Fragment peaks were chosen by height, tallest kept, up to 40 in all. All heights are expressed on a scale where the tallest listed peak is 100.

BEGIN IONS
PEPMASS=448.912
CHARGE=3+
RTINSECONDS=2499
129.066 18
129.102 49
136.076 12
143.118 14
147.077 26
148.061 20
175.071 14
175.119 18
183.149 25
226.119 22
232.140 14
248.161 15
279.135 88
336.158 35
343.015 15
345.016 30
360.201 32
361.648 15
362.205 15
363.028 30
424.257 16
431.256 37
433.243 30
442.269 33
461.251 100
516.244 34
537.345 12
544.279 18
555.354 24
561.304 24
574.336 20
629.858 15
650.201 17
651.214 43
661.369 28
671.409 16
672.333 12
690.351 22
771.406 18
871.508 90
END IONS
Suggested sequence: SSGNKPLSITQGR (very strong, 99%)
Modified residues: none
Intensity explained: 32%
Bond coverage: 8 of 12
Measured neutral mass: 1343.714 Da
Residues whose order the peaks leave open: G3-K5, P6-L7
Fragment matches:
* 461.251 = y4
* 871.508 = y8
* 360.201 = y3
* 661.369 = y6
* 147.077 = a2
* 574.336 = y5
* 175.119 = y1
* 771.406 = b8
* 175.071 = b2
* 232.140 = y2

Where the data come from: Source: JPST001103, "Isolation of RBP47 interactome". Sampled organism(s): Arabidopsis thaliana. Experimental condition: material: leaf; extract: anti-GFP immunoprecipitate, on-bead tryptic digest. The protease here was trypsin. The spectra were recorded on LTQ Orbitrap.